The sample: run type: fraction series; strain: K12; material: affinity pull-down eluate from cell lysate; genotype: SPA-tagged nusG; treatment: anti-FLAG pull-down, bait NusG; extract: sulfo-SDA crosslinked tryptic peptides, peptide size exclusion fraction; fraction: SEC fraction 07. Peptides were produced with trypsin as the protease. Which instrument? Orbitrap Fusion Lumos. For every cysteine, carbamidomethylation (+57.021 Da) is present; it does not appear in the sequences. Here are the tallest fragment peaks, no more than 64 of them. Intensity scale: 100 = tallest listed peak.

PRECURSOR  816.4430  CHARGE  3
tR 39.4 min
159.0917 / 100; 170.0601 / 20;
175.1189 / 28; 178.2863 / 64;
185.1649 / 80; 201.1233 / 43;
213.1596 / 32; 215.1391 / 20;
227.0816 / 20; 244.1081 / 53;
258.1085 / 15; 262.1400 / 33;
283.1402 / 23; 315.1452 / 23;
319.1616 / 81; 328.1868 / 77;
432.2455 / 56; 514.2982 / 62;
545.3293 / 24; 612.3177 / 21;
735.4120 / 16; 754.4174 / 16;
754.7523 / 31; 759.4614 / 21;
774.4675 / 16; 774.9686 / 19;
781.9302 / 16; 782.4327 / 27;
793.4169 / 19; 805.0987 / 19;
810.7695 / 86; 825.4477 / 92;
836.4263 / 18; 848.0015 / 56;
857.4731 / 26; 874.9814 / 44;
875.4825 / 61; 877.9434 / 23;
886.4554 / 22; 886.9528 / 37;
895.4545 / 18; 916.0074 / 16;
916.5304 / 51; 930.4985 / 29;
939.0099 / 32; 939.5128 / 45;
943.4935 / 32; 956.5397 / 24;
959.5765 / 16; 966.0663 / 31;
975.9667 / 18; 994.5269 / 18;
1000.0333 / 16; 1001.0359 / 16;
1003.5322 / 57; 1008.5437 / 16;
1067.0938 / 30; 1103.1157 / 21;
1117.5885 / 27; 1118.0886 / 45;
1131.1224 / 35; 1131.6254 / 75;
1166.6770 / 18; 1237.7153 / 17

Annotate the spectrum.
159.0917 [immonium W], 810.7695 [precursor-NH3^3], 319.1616 [y(3)], 1131.6254 [y(21)^2 isotope], 848.0015 [y(15)^2], 432.2455 [y(4)], 244.1081 [b(2)], 916.5304 [y(16)^2], 886.9528 [b(16)-NH3^2], 1131.1224 [y(21)^2], 262.1400 [y(2)], 943.4935 [b(17)-NH3^2], 966.0663 [y(17)^2], 754.7523 [y(21)^3 isotope], 1067.0938 [y(19)^2], 545.3293 [y(5)], 315.1452 [b(3)], 886.4554 [b(16)-H2O^2], 759.4614 [y(7)], 774.9686 [y(14)^2 isotope], 895.4545 [b(16)^2], 836.4263 [b(15)-NH3^2], 754.4174 [y(21)^3], 959.5765 [y(9)], 774.4675 [y(14)^2], 1000.0333 [b(18)-NH3^2], 735.4120 [y(20)^3], 1008.5437 [b(18)^2]

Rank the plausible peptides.
WGASDVHFVRPVHTVTLLLGDK
Chance of being right: 0.99
Other contenders: none